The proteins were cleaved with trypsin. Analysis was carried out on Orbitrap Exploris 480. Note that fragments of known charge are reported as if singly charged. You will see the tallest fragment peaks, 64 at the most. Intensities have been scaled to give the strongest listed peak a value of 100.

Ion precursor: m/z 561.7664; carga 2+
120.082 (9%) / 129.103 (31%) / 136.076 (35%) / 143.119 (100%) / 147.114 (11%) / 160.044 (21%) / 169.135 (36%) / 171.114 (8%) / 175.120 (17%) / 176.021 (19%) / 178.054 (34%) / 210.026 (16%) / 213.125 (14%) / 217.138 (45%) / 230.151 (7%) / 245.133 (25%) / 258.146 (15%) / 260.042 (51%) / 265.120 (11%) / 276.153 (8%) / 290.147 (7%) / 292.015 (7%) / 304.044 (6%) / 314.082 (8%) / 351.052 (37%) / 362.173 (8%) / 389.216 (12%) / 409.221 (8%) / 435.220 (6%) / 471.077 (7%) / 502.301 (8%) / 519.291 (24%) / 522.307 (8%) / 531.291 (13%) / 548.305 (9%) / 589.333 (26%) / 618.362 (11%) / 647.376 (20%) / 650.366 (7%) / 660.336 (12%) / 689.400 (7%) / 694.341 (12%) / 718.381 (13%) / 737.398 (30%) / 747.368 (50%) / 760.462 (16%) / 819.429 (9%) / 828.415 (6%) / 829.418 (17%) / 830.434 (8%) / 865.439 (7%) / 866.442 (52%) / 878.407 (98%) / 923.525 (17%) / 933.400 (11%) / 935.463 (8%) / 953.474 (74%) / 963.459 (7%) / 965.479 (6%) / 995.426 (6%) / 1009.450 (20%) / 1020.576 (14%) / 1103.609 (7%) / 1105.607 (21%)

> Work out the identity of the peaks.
{"175.120": "y1", "531.291": "y4", "660.336": "y5", "747.368": "y6", "878.407": "y7", "1009.450": "y8", "245.133": "b2", "217.138": "a2"}

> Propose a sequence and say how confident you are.
  LMMSELENR, probability 99%

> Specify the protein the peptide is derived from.
Adenylate kinase 4, mitochondrial (AK4, P27144), residues 72 to 80.

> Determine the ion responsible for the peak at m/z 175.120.
The peak at m/z 175.120 is the ion y1, which here means the last residue (R), charge 1+.

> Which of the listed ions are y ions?
y1, y4, y5, y6, y7 and y8.